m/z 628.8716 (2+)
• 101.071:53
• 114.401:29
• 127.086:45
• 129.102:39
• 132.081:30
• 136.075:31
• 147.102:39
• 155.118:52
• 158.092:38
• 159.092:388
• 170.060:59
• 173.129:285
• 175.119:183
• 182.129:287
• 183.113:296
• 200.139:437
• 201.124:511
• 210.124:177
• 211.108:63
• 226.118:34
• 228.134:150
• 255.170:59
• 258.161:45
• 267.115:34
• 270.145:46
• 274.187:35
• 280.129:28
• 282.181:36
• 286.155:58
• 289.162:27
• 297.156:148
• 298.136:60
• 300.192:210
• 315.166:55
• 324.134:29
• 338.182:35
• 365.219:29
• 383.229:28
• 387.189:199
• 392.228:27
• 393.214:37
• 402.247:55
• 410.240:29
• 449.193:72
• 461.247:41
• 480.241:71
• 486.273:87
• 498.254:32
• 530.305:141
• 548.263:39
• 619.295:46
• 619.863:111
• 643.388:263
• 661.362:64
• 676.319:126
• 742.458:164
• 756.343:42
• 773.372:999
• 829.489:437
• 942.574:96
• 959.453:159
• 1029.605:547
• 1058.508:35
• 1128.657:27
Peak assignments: 101.071 = a(1); 158.092 = y(1)-NH3; 175.119 = y(1); 200.139 = a(2); 210.124 = b(2)-H2O; 211.108 = b(2)-NH3; 228.134 = b(2); 274.187 = y(2); 297.156 = b(3)-H2O; 298.136 = b(3)-NH3; 315.166 = b(3); 402.247 = y(3); 410.240 = b(4)-H2O; 498.254 = b(5)-NH3; 530.305 = y(4); 619.863 = parent-H2O++; 643.388 = y(5); 742.458 = y(6); 829.489 = y(7); 942.574 = y(8); 1029.605 = y(9)
Candidates:
#1 QVSLSVIQQVR (0.99)
Calculated mass: 1255.7248 Da | Explained intensity: 40% | Backbone bonds with an ion: 9 of 10 | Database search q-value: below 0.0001 | Source protein: Uncharacterized protein (CHLRE_01g017650v5, A0A2K3E5X9) | Neutral mass: 1255.729 Da
Probably co-isolated: SLVWPGAVC(cam)GGR, 2+, precursor 629.82. Ions: 201.124 = b(2); 289.162 = y(3); 300.192 = b(3); 449.193 = y(4); 486.273 = b(4); 548.263 = y(5); 619.295 = y(6); 676.319 = y(7); 773.372 = y(8); 959.453 = y(9)

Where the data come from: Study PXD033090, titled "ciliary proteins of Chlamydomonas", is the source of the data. Sampled organism(s): Chlamydomonas reinhardtii. Sample conditions: strain: 21gr (CC-1690, mt+); genotype: wild type; material: cilia. Proteolytic enzyme: trypsin. Measured on Q Exactive HF (HCD).